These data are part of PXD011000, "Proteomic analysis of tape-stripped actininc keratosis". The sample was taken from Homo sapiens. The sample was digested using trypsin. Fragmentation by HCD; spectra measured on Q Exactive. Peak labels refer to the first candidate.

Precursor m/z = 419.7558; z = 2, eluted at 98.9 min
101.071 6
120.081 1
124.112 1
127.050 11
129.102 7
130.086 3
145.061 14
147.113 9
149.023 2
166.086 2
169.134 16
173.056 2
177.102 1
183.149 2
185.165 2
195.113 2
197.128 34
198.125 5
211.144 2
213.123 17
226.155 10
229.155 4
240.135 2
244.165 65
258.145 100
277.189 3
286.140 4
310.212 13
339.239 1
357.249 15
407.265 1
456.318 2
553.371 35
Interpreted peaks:
mz,ion
147.11,y1 +K
244.17,y2 +P
357.25,y3 +L
456.32,y4 +V
553.37,y5 +P
277.19,y5++
173.06,b1 +(+57.02)-D
286.14,b2 +I
129.10,y1-H2O
130.09,y1-NH3
226.16,y2-H2O
339.24,y3-H2O
145.06,a1
258.15,a2
169.13,int PV-CO
183.15,int IP-CO
197.13,int PV
211.14,int IP
310.21,int IPV
407.27,int PVLP
Suggested sequence: (+57.02)-DIPVLPK
Confidence: 85%
Runners-up: anything else (confidence 15%)
PTMs: carbamidomethylation on the N-terminus; Elemental formula: C39H67N9O11; Monoisotopic mass: 837.4960 Da; Error: +1.2 ppm; Share of listed intensity explained: 86%; Backbone bonds with an ion: 6 of 6; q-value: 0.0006; Protein match: Mucin-like protein 1 (MUCL1, Q96DR8); Location: 72-78; Protein's organism: Homo sapiens; Order not shown by the fragments: none